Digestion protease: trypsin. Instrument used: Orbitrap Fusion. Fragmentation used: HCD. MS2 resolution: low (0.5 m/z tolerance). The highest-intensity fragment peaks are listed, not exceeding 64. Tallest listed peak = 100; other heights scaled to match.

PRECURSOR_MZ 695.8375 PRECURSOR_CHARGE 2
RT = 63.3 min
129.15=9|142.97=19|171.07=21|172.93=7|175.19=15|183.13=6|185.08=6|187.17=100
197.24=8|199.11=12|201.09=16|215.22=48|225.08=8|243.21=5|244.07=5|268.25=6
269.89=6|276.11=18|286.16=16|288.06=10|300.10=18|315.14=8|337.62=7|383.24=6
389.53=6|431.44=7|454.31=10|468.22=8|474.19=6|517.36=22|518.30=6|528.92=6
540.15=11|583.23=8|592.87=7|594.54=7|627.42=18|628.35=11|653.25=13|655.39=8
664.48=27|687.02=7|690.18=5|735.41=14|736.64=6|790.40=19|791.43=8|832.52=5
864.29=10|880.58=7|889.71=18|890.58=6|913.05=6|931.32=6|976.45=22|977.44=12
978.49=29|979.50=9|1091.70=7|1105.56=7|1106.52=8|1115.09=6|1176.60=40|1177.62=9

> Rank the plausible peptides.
{"TIAESVYSAYMR": 0.99}

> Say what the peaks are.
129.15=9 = none|142.97=19 = none|171.07=21 = none|172.93=7 = none|175.19=15 = y1|183.13=6 = none|185.08=6 = none|187.17=100 = a2
197.24=8 = b2-H2O|199.11=12 = none|201.09=16 = none|215.22=48 = b2|225.08=8 = none|243.21=5 = none|244.07=5 = none|268.25=6 = b3-H2O
269.89=6 = none|276.11=18 = none|286.16=16 = b3|288.06=10 = none|300.10=18 = none|315.14=8 = none|337.62=7 = none|383.24=6 = none
389.53=6 = none|431.44=7 = none|454.31=10 = none|468.22=8 = none|474.19=6 = a5|517.36=22 = none|518.30=6 = none|528.92=6 = none
540.15=11 = y4|583.23=8 = b6-H2O|592.87=7 = none|594.54=7 = none|627.42=18 = y5|628.35=11 = none|653.25=13 = none|655.39=8 = none
664.48=27 = none|687.02=7 = prec-H2O 2+|690.18=5 = none|735.41=14 = none|736.64=6 = none|790.40=19 = y6|791.43=8 = y6 isotope|832.52=5 = none
864.29=10 = none|880.58=7 = none|889.71=18 = y7|890.58=6 = y7 isotope|913.05=6 = none|931.32=6 = none|976.45=22 = y8|977.44=12 = y8 isotope
978.49=29 = none|979.50=9 = none|1091.70=7 = none|1105.56=7 = y9|1106.52=8 = none|1115.09=6 = none|1176.60=40 = y10|1177.62=9 = y10 isotope

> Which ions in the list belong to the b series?
b2 and b3.